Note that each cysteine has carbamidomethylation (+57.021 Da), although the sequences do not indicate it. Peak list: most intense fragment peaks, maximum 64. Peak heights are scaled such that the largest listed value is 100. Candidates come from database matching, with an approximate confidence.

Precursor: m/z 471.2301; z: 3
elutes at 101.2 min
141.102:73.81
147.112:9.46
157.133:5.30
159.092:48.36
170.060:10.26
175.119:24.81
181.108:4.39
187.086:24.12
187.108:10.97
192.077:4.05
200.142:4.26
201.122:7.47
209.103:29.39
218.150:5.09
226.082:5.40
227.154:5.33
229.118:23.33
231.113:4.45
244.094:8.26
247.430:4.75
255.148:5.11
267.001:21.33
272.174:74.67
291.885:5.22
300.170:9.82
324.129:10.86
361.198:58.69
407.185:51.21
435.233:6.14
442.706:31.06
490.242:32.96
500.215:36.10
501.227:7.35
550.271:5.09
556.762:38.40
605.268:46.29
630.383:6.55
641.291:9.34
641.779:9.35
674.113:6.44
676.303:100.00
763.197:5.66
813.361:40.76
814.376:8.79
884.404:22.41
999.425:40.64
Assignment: LWIDAHADEWR
Confidence: 99%
Also possible: none found
Mods: none | Chemical formula: C65H90N18O18 | Taxon: Bdellovibrio bacteriovorus | Order not shown by the fragments: L1-W2
Matched peaks:
141.102:73.81 = ?
147.112:9.46 = ?
157.133:5.30 = ?
159.092:48.36 = imm W
170.060:10.26 = ?
175.119:24.81 = y1
181.108:4.39 = internal AH-CO
187.086:24.12 = ?
187.108:10.97 = ?
192.077:4.05 = ?
200.142:4.26 = ?
201.122:7.47 = internal ID-CO
209.103:29.39 = internal AH
218.150:5.09 = ?
226.082:5.40 = ?
227.154:5.33 = ?
229.118:23.33 = internal ID
231.113:4.45 = ?
244.094:8.26 = ?
247.430:4.75 = ?
255.148:5.11 = ?
267.001:21.33 = ?
272.174:74.67 = a2
291.885:5.22 = ?
300.170:9.82 = b2
324.129:10.86 = internal DAH
361.198:58.69 = y2
407.185:51.21 = y6^2
435.233:6.14 = ?
442.706:31.06 = y7^2
490.242:32.96 = y3
500.215:36.10 = y8^2
501.227:7.35 = ?
550.271:5.09 = ?
556.762:38.40 = y9^2
605.268:46.29 = y4
630.383:6.55 = ?
641.291:9.34 = y10-NH3^2
641.779:9.35 = ?
674.113:6.44 = ?
676.303:100.00 = y5
763.197:5.66 = ?
813.361:40.76 = y6
814.376:8.79 = ?
884.404:22.41 = y7
999.425:40.64 = y8

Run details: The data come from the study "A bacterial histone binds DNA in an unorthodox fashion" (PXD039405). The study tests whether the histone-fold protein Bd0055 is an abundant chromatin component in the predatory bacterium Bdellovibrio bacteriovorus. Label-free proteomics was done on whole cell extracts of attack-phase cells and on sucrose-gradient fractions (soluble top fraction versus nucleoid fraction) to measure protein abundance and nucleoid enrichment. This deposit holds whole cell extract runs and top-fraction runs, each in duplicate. Digest: trypsin. These are HCD spectra.